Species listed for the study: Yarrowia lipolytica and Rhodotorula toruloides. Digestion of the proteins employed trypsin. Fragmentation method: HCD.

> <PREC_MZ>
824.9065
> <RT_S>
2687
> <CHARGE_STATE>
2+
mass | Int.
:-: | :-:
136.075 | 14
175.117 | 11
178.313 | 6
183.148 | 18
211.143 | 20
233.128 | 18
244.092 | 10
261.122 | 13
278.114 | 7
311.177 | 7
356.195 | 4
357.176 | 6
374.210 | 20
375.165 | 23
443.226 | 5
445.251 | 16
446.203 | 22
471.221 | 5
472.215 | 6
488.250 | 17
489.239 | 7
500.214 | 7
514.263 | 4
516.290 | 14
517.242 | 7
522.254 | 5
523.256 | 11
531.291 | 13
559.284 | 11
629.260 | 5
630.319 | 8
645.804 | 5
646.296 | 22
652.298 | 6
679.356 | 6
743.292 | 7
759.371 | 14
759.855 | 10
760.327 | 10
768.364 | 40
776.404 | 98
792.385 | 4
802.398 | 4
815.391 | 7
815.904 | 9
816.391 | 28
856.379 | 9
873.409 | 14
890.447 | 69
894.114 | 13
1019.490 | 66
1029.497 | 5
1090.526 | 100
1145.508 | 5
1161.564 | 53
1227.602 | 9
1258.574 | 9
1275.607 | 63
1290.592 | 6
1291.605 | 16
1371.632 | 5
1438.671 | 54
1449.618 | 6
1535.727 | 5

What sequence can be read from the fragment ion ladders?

The uncharged mass of the precursor at m/z 824.9065 (2+) is 1647.798 Da.

y series, read from the C-terminus, starting from water plus a proton (19.018):
y1 175.117: +156.099 = R
y? 445.251: +270.134 = perhaps N + R (order unknown)
y? 516.290: +71.039 = A
y? 679.356: +163.066 = Y
y? 776.404: +97.048 = P
y? 890.447: +114.043 = N
y? 1019.490: +129.043 = E
y? 1090.526: +71.036 = A
y? 1161.564: +71.038 = A
y? 1438.671: +277.107 = perhaps N + Y (order unknown)
y? 1535.727: +97.056 = P
Intact peptide (MH+) less the final y ion: 113.08 = L/I

Take a proton (1.007) as the start and read the b series from the N-terminus:
b2 211.143: +210.136 = perhaps L/I + P (order unknown)
b3 374.210: +163.067 = Y
b4 488.250: +114.040 = N
b5 559.284: +71.034 = A
b6 630.319: +71.035 = A
b7 759.371: +129.052 = E
b8 873.409: +114.038 = N
b? 1275.607: +402.198 = a gap of unknown composition
From: last b ion; to: whole peptide (MH+ - H2O); difference: 355.19 = a gap of unknown composition

Between the cleavages of b 1275.607 and y 445.251, by the precursor mass: 71.04 = A
Between the cleavages of b 1275.607 and y 175.117, by the precursor mass: 199.09 = perhaps A + Q (order unknown)

Putting the steps together: LPYNAAENPYAA{199.09}R. This is not a full sequence. L is written for L/I.

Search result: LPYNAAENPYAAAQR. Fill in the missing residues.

The gap of 199.09 is AQ, calculated 199.096.
Whole peptide: calculated 1647.801 Da, measured 1647.798.

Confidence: 0.99
Assignments:
136.075 Y immonium
175.117 y1
183.148 a2
211.143 b2
233.128 int PY-CO
244.092 int EN
261.122 int PY
278.114 int YN
356.195 b3-H2O
374.210 b3
375.165 int PYN
445.251 y4
446.203 int PYNA
471.221 b4-NH3
488.250 b4
516.290 y5
517.242 int PYNAA
531.291 a5
559.284 b5
630.319 b6
679.356 y6
759.371 b7
759.855 y14-NH3 2+
768.364 y14 2+
776.404 y7
815.904 precursor-H2O 2+
816.391 precursor-NH3 2+
856.379 b8-NH3
873.409 b8
890.447 y8
1019.490 y9
1090.526 y10
1161.564 y11
1258.574 b12-NH3
1275.607 b12
1438.671 y13
1535.727 y14